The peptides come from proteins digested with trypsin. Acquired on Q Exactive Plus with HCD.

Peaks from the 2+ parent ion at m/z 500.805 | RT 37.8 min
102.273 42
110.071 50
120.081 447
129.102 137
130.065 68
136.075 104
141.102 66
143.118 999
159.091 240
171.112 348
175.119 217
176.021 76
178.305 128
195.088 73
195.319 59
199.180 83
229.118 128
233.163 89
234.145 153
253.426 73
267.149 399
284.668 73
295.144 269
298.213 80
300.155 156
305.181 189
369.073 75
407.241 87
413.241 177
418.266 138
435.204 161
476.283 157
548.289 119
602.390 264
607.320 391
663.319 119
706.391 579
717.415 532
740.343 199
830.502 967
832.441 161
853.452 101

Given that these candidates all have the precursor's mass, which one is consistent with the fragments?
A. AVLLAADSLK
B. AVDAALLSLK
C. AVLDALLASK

Candidate C. Count the b and y ions that match: 4 for A, 2 for B and 7 for C.

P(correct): 99%
Ion assignments:
234.145,y2
305.181,y3
418.266,y4
602.390,y6
717.415,y7
830.502,y8
171.112,b2
129.102,y1-H2O
407.241,y8-NH3^2+
143.118,a2
229.118,int. LD
298.213,int. ALL
300.155,int. LDA
413.241,int. LDAL